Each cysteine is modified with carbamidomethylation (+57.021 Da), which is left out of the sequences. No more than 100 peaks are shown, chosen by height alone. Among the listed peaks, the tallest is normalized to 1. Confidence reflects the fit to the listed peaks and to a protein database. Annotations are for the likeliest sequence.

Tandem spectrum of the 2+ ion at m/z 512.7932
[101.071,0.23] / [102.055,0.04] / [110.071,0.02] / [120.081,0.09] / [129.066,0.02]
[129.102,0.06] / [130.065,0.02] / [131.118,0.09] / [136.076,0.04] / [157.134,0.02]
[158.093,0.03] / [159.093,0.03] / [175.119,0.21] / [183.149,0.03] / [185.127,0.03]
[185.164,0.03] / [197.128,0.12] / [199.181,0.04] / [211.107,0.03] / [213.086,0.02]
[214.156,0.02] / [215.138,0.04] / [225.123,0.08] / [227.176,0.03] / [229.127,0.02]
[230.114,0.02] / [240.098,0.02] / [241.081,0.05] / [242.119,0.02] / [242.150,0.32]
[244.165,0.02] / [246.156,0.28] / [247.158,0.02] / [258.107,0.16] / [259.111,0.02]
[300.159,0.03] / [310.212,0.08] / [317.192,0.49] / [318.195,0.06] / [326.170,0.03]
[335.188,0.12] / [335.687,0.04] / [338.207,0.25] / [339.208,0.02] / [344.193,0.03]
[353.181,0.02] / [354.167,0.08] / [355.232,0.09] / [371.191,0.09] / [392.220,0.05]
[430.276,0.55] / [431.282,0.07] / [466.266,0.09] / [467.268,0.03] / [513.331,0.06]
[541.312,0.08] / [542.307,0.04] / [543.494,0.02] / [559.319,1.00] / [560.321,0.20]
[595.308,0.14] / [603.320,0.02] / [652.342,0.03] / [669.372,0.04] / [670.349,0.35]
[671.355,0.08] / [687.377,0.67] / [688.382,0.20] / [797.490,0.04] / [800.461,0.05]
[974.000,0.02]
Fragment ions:
- 101.071: immonium Q
- 102.055: immonium E
- 157.134: int(LA-CO)
- 158.093: y1-NH3
- 175.119: y1
- 185.127: int(LA)
- 197.128: a2
- 199.181: int(LL-CO)
- 214.156: int(LQ-CO)
- 225.123: b2
- 227.176: int(LL)
- 229.127: y2-NH3
- 230.114: int(QE-CO)
- 240.098: int(QE-H2O)
- 242.150: int(LQ)
- 246.156: y2
- 247.158: y2+i
- 258.107: int(QE)
- 259.111: int(QE)+i
- 310.212: a3
- 317.192: y3
- 318.195: y3+i
- 335.188: y6-H2O²⁺
- 335.687: y6-H2O²⁺+i
- 338.207: b3
- 339.208: b3+i
- 344.193: y6²⁺
- 353.181: int(LQE-H2O)
- 355.232: int(LLQ)
- 371.191: int(LQE)
- 392.220: y7-NH3²⁺
- 430.276: y4
- 431.282: y4+i
- 466.266: b4
- 467.268: b4+i
- 541.312: y5-H2O
- 559.319: y5
- 560.321: y5+i
- 595.308: b5
- 669.372: y6-H2O
- 670.349: y6-NH3
- 671.355: y6-NH3+i
- 687.377: y6
- 688.382: y6+i
- 800.461: y7
Proposed peptide: (-17.03)-QLLQELAAR
Confidence in the match: confident, 99%
Chemical formula: C45H77N13O14; Calculated mass: 1023.5713 Da; Precursor error: +0.5 ppm; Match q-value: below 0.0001; Observed mass: 1023.572 Da

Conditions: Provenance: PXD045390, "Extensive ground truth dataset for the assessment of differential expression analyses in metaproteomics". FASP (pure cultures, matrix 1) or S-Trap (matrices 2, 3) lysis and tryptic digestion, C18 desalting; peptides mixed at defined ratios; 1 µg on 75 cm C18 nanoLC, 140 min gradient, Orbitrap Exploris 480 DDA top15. The proteins underwent trypsin digestion. For these measurements the instrument was Orbitrap Exploris 480 and fragmentation was done by HCD.